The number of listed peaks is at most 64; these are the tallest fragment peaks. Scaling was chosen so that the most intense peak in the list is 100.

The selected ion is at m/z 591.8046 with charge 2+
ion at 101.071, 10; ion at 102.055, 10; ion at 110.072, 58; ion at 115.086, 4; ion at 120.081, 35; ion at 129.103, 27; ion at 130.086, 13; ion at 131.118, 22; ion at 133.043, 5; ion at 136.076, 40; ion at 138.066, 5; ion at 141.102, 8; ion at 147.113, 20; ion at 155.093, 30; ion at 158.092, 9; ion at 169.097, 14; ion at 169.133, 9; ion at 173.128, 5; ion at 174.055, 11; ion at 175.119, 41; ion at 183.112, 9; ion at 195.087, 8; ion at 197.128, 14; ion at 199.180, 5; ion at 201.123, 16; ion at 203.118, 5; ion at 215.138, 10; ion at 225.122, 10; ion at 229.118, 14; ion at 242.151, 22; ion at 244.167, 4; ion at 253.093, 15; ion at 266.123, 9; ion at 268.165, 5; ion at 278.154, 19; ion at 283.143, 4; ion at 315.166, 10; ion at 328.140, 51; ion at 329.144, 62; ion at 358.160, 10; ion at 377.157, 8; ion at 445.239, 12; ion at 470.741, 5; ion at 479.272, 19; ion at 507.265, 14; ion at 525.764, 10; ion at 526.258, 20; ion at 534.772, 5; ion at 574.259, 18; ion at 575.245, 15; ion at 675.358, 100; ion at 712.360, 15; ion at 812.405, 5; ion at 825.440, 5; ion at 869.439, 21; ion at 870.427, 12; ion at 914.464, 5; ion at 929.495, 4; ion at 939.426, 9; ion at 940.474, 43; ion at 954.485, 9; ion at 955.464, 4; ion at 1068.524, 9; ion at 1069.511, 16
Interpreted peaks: y1+ +K 147.11 | y6+ 712.36 | y7+ +I 825.44 | y8+ +E 954.49 | y9+ +D 1069.51 | b2+ +LD 229.12 | b3+ +E 358.16 | y1-H2O+ 129.10 | y1-NH3+ 130.09 | y9-H2O++ 526.26 | a2+ 201.12 | Imm-E 102.06 | Imm-H 110.07
Rank 1: LDEIEEHGIK
Est. probability: 0.80
Also possible: none

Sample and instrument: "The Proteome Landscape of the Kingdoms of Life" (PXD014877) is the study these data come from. Sample details: organism: Gallus gallus; fraction: high-pH fraction 7. Protease: trypsin. Instrument = Q Exactive; fragmentation = HCD.